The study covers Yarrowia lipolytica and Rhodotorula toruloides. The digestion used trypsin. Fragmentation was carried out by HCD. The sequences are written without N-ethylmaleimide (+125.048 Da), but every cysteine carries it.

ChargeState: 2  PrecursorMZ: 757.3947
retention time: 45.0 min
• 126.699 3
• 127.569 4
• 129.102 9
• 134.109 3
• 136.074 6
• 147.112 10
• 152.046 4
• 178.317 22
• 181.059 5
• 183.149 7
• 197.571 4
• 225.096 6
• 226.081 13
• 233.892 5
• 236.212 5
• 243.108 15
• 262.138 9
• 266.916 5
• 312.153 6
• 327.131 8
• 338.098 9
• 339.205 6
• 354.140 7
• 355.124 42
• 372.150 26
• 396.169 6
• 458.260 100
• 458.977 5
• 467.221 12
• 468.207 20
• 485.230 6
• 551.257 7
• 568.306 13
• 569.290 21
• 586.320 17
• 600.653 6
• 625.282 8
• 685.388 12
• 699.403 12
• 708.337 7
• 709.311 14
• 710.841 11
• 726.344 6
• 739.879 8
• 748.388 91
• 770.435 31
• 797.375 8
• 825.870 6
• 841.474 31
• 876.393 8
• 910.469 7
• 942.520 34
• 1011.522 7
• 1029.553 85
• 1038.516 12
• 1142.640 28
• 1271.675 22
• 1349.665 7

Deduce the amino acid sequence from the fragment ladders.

Converting the precursor at m/z 757.3947 (2+) to neutral mass gives 1512.775 Da.

y fragments, read from the C-terminus, starting with one water and one proton (19.018):
y1 147.112: +128.094 = K
y2 262.138: +115.026 = D
y4 458.260: +196.122 = a gap (could be P + V, in either order)
y5 586.320: +128.060 = Q
y6 699.403: +113.083 = L/I
y7 770.435: +71.032 = A
y8 841.474: +71.039 = A
y9 942.520: +101.046 = T
y10 1029.553: +87.033 = S
y11 1142.640: +113.087 = L/I
y12 1271.675: +129.035 = E
Last y ion to whole peptide (MH+): 242.11 = a gap (could be E + L/I, or N + Q, in either order)

For the b series, read from the N-terminus and start from a proton (1.007):
b2 243.108: +242.101 = a gap (could be N + Q, in either order)
b3 372.150: +129.042 = E
b4 485.230: +113.080 = L/I

These singly charged ions give only part of the sequence: (242.101 Da)ELSTAALQ(196.122 Da)DK. I and L are not distinguished.

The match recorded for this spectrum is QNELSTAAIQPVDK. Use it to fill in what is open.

242.101: QN, 242.102 by calculation
196.122: PV, 196.121 by calculation
Whole peptide: calculated 1512.778 Da, measured 1512.775.

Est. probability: 0.99
Marked peaks:
ion	m/z
y1-H2O	129.102
y1	147.112
b2-H2O	225.096
b2-NH3	226.081
b2	243.108
y2	262.138
int. PVD	312.153
b3-H2O	354.140
b3-NH3	355.124
b3	372.150
y4	458.260
b4-H2O	467.221
b4-NH3	468.207
b4	485.230
y5-H2O	568.306
y5-NH3	569.290
y5	586.320
y6	699.403
b7-H2O	726.344
precursor-H2O^2	748.388
y7	770.435
b8-H2O	797.375
y8	841.474
b9-H2O	910.469
y9	942.520
y10	1029.553
b10-H2O	1038.516
y11	1142.640
y12	1271.675
b13-H2O	1349.665